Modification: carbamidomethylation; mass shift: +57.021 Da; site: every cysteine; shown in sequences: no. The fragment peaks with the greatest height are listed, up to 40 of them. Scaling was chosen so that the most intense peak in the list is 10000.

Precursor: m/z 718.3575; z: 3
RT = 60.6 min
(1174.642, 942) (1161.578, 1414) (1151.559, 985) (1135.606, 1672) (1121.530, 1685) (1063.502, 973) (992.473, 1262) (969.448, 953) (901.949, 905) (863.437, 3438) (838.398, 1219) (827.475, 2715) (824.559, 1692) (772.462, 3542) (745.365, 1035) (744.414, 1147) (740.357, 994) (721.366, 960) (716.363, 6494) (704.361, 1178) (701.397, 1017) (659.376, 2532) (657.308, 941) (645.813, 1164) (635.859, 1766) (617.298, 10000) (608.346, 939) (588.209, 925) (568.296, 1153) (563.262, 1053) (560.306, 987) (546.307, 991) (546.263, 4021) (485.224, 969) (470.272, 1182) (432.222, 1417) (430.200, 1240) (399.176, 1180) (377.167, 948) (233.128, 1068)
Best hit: (+26)-IKDYLLMEEEFVANQER
Certainty: 0.75
Observed mass: 2152.051 Da
Ion assignments:
(1174.642, 942)(unassigned) (1161.578, 1414)(b9) (1151.559, 985)(unassigned) (1135.606, 1672)(unassigned) (1121.530, 1685)(y9) (1063.502, 973)(unassigned) (992.473, 1262)(y8) (969.448, 953)(unassigned) (901.949, 905)(unassigned) (863.437, 3438)(y7) (838.398, 1219)(unassigned) (827.475, 2715)(unassigned) (824.559, 1692)(unassigned) (772.462, 3542)(b6) (745.365, 1035)(unassigned) (744.414, 1147)(unassigned) (740.357, 994)(unassigned) (721.366, 960)(unassigned) (716.363, 6494)(y6) (704.361, 1178)(unassigned) (701.397, 1017)(unassigned) (659.376, 2532)(b5) (657.308, 941)(unassigned) (645.813, 1164)(b10²⁺) (635.859, 1766)(unassigned) (617.298, 10000)(y5) (608.346, 939)(unassigned) (588.209, 925)(unassigned) (568.296, 1153)(unassigned) (563.262, 1053)(unassigned) (560.306, 987)(unassigned) (546.307, 991)(unassigned) (546.263, 4021)(y4) (485.224, 969)(unassigned) (470.272, 1182)(unassigned) (432.222, 1417)(y3) (430.200, 1240)(unassigned) (399.176, 1180)(unassigned) (377.167, 948)(unassigned) (233.128, 1068)(unassigned)

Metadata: The sample is from Arabidopsis thaliana. Conditions of this sample: extract: IgG bead affinity purification, in-gel tryptic digest. The proteins had been digested by trypsin. Note that the instrument was maXis.